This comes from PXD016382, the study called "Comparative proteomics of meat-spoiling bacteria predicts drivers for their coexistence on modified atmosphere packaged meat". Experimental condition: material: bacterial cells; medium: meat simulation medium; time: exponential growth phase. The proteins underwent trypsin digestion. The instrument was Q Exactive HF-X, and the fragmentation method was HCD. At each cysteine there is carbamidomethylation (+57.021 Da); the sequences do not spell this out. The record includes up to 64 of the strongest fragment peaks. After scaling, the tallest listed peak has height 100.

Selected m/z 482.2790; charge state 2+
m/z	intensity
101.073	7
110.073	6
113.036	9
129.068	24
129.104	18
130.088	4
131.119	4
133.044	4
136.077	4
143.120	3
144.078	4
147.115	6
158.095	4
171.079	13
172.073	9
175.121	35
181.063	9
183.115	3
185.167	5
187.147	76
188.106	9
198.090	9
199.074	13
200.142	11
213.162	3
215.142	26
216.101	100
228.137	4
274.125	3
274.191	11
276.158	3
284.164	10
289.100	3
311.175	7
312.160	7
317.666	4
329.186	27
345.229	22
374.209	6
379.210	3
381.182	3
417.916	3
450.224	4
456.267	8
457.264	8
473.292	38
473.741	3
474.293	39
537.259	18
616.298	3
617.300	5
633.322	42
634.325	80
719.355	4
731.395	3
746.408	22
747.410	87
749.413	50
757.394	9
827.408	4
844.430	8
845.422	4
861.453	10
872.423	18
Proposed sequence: TIIVSSSEK
Estimated confidence: 75%
Observed mass: 962.543 Da
Explained peaks:
129.104 y1-H2O
130.088 y1-NH3
147.115 y1
187.147 a2
215.142 b2
276.158 y2
450.224 y4
537.259 y5
749.413 y7